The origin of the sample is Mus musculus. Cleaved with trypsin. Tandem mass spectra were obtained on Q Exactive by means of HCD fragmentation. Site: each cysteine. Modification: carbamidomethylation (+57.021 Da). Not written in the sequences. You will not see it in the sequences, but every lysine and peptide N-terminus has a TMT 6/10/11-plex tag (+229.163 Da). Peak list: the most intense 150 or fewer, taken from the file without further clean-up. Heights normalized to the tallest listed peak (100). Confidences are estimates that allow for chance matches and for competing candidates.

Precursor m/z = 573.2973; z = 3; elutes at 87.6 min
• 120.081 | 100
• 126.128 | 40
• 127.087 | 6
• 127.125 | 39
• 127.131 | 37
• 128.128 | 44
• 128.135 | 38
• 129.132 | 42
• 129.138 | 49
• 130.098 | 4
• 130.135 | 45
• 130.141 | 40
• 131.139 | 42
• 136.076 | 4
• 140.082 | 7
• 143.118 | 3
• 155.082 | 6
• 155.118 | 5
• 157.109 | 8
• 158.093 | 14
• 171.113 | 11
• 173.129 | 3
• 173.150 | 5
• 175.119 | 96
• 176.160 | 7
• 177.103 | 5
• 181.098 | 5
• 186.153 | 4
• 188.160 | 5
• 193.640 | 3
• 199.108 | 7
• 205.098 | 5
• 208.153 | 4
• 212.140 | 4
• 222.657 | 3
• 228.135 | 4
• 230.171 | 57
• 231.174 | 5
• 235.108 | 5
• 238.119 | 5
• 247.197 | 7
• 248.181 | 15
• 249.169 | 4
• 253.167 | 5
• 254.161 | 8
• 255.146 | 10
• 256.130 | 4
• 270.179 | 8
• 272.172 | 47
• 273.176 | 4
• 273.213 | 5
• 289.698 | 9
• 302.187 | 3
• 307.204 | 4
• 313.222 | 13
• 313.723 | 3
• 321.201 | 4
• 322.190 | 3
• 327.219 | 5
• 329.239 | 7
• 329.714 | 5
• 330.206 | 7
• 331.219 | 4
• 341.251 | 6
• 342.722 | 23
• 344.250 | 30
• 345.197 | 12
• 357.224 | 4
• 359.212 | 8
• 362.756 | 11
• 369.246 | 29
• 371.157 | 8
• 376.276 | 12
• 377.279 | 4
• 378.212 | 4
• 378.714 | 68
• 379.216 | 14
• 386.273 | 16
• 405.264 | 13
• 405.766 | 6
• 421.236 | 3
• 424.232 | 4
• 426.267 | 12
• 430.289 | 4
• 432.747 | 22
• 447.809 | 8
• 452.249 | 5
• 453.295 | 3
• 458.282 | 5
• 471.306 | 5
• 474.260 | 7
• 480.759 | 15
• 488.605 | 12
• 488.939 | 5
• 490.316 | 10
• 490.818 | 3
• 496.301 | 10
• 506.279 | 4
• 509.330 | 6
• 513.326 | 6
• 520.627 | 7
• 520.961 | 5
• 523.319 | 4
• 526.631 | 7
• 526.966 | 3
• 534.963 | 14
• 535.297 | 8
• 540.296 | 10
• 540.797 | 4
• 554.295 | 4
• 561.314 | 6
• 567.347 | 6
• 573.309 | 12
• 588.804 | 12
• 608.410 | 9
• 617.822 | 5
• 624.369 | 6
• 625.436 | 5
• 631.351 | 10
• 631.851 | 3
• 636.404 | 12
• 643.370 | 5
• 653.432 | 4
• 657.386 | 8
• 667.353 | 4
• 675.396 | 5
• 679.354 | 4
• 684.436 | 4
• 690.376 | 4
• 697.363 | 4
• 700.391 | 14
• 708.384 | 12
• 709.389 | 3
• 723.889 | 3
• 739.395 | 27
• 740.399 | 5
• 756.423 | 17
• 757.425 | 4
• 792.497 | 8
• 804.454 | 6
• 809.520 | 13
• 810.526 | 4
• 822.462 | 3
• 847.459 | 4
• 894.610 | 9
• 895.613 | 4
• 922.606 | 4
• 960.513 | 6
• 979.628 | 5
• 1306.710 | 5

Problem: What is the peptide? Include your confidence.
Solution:
* RPTGDFGFS[Phospho]LRR | very strong

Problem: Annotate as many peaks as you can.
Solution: 120.081 (imm F) | 126.128 (reporter) | 127.125 (reporter) | 127.131 (reporter) | 128.128 (reporter) | 128.135 (reporter) | 129.132 (reporter) | 129.138 (reporter) | 130.135 (reporter) | 130.141 (reporter) | 131.139 (reporter) | 157.109 (y1-H2O) | 158.093 (y1-NH3) | 175.119 (y1) | 193.640 (b1^2) | 222.657 (y3^2) | 230.171 (tag ion) | 231.174 (tag ion+i) | 238.119 (PTG-H2O internal) | 256.130 (PTG internal) | 321.201 (b4^2) | 331.219 (y2) | 359.212 (y6-H3PO4^2) | 371.157 (PTGD internal) | 378.714 (b5^2) | 379.216 (b5^2+i) | 386.273 (b1) | 432.747 (y7-H3PO4^2) | 452.249 (b6^2) | 480.759 (b7^2) | 513.326 (y4-H3PO4) | 554.295 (b8^2) | 567.347 (b3-NH3) | 588.804 (b9-H3PO4^2) | 617.822 (y11-H3PO4^2) | 624.369 (b4-NH3) | 739.395 (b5-NH3) | 740.399 (b5-NH3+i) | 756.423 (b5) | 757.425 (b5+i) | 960.513 (b7)

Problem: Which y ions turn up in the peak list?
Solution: y1, y2 and y3.

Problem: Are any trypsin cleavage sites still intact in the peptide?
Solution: 1 altogether: after R11.